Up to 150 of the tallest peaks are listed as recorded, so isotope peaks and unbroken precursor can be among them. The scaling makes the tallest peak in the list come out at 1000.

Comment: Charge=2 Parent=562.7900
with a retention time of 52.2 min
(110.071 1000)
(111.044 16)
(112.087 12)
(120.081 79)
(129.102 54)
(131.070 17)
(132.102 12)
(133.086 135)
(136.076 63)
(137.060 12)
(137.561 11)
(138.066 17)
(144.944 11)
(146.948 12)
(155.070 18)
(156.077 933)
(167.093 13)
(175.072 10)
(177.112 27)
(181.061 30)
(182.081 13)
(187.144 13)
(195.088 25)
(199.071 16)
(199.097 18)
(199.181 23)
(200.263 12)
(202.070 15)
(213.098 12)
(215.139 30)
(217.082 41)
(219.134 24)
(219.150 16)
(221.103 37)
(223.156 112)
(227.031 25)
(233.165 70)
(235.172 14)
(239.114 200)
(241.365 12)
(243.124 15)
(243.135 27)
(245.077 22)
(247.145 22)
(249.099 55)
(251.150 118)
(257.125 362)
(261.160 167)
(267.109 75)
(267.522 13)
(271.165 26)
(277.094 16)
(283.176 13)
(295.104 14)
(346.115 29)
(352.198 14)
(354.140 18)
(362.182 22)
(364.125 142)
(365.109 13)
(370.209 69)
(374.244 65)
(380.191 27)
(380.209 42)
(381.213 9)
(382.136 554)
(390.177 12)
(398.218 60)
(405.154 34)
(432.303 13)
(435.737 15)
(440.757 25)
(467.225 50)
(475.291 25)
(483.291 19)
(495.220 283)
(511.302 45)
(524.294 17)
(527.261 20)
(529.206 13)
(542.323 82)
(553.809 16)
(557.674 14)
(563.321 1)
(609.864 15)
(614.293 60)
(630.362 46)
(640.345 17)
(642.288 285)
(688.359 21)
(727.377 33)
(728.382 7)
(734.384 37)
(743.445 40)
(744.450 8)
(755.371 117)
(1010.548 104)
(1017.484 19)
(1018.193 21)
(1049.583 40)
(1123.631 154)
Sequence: DEHLFIITH (near certain)
Modified residues: none | Formula: C52H77N13O15 | Monoisotopic mass: 1123.5662 Da | Precursor error: -0.7 ppm | Explained intensity: 77% | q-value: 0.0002 | Protein: Tryptophan 2,3-dioxygenase (TDO2, P48775) | Organism: Homo sapiens | Precursor neutral mass: 1123.565 Da | Residues whose order the peaks leave open: D1-E2
Fragment assignments:
110.071	imm H
120.081	imm F
138.066	y(1)-H2O
156.077	y(1)
187.144	internal-IT-CO
215.139	internal-IT
217.082	a(2)
223.156	internal-HL-CO
233.165	internal-LF-CO
239.114	y(2)-H2O
245.077	b(2)
249.099	internal-EH-H2O
251.150	internal-HL
257.125	y(2)
261.160	internal-LF
267.109	internal-EH
352.198	y(3)-H2O
354.140	a(3)
362.182	internal-EHL-H2O
364.125	b(3)-H2O
370.209	y(3)
374.244	internal-LFI
380.191	internal-EHL
382.136	b(3)
398.218	internal-HLF
440.757	y(7)^2
467.225	a(4)
475.291	internal-FIIT
483.291	y(4)
495.220	b(4)
511.302	internal-HLFI
527.261	internal-EHLF
614.293	a(5)
630.362	y(5)
642.288	b(5)
727.377	a(6)
728.382	a(6)+i
743.445	y(6)
744.450	y(6)+i
755.371	b(6)

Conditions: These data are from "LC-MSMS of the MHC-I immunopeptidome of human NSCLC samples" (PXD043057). The sample was prepared from Homo sapiens. Experimental condition: material: lung tumor tissue; clinical group: non-small cell lung carcinoma; extract: MHC class I immunoprecipitation (W6/32), eluted peptides. The peptides were analyzed without enzymatic digestion. Spectrometer: orbitrap.